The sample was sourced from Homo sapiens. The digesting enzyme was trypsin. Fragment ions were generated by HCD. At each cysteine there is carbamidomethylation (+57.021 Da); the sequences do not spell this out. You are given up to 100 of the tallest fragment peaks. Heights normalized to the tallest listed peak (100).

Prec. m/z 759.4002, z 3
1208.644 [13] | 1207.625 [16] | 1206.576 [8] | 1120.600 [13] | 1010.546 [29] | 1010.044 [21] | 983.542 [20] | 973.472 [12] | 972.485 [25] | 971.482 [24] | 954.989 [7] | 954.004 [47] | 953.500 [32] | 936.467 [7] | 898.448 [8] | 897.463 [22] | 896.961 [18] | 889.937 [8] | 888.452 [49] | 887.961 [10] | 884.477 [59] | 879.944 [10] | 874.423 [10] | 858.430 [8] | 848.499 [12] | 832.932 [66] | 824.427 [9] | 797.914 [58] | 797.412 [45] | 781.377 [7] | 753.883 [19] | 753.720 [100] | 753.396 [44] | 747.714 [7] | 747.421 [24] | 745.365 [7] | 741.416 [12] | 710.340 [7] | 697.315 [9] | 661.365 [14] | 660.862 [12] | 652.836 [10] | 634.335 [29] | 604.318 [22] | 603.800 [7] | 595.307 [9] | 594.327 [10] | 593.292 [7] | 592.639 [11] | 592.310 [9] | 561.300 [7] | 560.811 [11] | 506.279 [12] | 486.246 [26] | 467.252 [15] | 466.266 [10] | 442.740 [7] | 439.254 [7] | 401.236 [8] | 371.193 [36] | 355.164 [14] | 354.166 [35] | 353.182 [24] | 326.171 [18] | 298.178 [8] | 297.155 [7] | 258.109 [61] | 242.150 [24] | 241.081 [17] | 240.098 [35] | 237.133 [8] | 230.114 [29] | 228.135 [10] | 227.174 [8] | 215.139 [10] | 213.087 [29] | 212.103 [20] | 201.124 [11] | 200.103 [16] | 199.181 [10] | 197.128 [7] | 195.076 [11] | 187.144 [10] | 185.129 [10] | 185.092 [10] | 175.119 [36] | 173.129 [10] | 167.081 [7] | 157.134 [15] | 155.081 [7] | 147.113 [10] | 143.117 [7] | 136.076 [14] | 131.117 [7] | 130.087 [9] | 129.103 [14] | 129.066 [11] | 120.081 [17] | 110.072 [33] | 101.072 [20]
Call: QEILQASGELSHVHIQSMLR [confident, 99%]
Elemental formula: C97H162N30O31S
Calculated mass: 2275.1743 Da
Precursor mass error: +2.0 ppm
Explained intensity: 68%
Cleavages seen: 14 of 19
Identified fragments: 753.720 [parent-NH3^3], 832.932 [y15^2], 258.109 [b2], 884.477 [y7], 797.914 [y14^2+i], 888.452 [y16-NH3^2], 954.004 [y17^2+i], 797.412 [y14^2], 753.396 [parent-H2O^3], 175.119 [y1], 371.193 [b3], 240.098 [b2-H2O], 354.166 [b3-NH3], 110.072 [imm(H)], 953.500 [y17^2], 634.335 [y5], 1010.546 [y18^2+i], 230.114 [a2], 747.421 [y6], 353.182 [b3-H2O], 242.150 [internal LQ], 897.463 [y16^2+i], 604.318 [y10^2], 1010.044 [y18^2], 983.542 [y8], 101.072 [a1], 896.961 [y16^2], 241.081 [b2-NH3], 200.103 [internal QA], 1207.625 [y10], 467.252 [b4-NH3], 661.365 [y11^2+i], 1120.600 [y9], 660.862 [y11^2], 506.279 [y4], 560.811 [y9^2], 201.124 [internal LS], 887.961 [y16-H2O^2], 466.266 [b4-H2O], 173.129 [internal LS-CO], 594.327 [b5-H2O], 199.181 [internal IL-CO], 824.427 [y15-NH3^2], 595.307 [b5-NH3], 237.133 [internal HV], 401.236 [y3-H2O], 227.174 [internal IL], 442.740 [y7^2]